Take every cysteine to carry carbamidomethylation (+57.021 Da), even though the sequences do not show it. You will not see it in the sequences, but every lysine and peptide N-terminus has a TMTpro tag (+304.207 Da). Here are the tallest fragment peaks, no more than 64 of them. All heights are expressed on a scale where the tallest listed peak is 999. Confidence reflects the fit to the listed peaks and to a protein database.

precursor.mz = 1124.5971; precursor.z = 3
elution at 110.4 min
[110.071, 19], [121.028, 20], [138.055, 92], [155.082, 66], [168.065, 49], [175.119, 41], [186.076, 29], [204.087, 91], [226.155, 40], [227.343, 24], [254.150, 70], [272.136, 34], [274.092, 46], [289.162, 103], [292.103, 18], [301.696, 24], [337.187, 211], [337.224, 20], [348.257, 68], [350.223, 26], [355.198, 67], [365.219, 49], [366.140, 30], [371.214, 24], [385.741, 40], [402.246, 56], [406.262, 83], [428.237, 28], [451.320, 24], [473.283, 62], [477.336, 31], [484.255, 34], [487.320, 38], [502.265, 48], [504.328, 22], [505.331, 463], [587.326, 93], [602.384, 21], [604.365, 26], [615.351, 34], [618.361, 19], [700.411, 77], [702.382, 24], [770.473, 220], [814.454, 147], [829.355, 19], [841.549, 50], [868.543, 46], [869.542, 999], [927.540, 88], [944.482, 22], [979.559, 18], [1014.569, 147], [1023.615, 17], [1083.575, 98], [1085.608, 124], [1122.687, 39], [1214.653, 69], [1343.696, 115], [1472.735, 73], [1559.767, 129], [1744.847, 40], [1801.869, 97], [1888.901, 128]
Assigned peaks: internal PG = 155.082, y1 = 175.119, internal VPG = 254.150, y2-NH3 = 272.136, y2 = 289.162, internal PGVT = 355.198, internal VPPA = 365.219, y3 = 402.246, b1 = 406.262, y4 = 473.283, a2 = 477.336, b2-H2O = 487.320, internal PGVTF = 502.265, b2 = 505.331, y5 = 587.326, b3 = 602.384, internal PGVTFL = 615.351, y6 = 700.411, b5 = 770.473, y7 = 814.454, a6 = 841.549, b6 = 869.542, y8 = 927.540, y9 = 1014.569, b8 = 1023.615, y10 = 1085.608, b9 = 1122.687, y11 = 1214.653, y12 = 1343.696, y13 = 1472.735, y14 = 1559.767, y16 = 1744.847, y17 = 1801.869, y18 = 1888.901
Assignment: TVPPAVPGVTFLSGGQSEEEASLNLNAINR 99%
Modifications: only the fixed ones; Mass error: +0.0 ppm; Backbone bonds with an ion: 24 of 29; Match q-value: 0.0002

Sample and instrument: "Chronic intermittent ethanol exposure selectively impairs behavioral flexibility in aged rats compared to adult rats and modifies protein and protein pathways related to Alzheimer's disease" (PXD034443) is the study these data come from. The biological source of the sample is Rattus norvegicus. Sample conditions: material: hippocampus; time: aged (70 weeks old at start); tmt mix: ethanol gavage and water gavage rats; fraction: 4. The proteins had been digested by trypsin. Instrument for these spectra: Q Exactive HF.